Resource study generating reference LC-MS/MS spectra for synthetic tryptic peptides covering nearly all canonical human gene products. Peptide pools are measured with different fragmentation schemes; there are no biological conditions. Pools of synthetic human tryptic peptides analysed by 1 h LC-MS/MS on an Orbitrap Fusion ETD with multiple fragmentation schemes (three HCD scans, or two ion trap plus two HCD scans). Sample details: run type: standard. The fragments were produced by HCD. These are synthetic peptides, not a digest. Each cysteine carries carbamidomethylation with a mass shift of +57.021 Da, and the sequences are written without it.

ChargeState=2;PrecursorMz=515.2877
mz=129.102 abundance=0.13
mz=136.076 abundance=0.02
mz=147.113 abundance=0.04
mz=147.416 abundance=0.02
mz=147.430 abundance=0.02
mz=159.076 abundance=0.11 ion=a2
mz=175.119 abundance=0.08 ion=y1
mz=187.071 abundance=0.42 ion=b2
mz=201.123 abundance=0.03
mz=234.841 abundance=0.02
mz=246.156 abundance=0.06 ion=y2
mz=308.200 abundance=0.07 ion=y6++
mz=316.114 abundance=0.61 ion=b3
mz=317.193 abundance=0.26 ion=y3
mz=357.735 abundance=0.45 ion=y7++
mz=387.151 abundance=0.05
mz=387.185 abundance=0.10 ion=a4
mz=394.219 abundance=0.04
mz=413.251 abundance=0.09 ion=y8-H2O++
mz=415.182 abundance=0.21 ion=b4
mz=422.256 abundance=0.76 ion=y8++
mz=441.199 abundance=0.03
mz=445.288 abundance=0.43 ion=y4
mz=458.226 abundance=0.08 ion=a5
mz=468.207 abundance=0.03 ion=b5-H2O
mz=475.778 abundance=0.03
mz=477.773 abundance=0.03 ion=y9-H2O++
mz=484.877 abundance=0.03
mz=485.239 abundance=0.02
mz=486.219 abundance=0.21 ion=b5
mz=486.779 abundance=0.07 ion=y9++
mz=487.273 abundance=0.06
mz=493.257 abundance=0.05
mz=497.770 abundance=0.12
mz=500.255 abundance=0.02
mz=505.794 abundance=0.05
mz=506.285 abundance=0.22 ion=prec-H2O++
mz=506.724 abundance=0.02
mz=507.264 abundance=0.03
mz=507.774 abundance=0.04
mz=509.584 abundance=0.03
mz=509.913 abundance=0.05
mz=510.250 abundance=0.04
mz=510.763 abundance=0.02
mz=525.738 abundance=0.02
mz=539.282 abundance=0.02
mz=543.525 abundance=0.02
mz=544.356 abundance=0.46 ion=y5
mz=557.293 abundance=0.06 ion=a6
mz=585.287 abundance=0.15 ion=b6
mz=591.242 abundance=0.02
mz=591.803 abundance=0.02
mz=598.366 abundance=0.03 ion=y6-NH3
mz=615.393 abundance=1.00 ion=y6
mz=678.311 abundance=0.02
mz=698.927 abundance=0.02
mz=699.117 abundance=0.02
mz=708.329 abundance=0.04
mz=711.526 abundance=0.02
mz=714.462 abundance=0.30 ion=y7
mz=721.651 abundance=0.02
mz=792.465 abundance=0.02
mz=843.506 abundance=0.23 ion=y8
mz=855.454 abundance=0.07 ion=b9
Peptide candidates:
1. GEEVAVKAAR [almost certain]
Monoisotopic mass: 1028.5615 Da; Share of listed intensity explained: 84%; Bonds covered: 9 of 9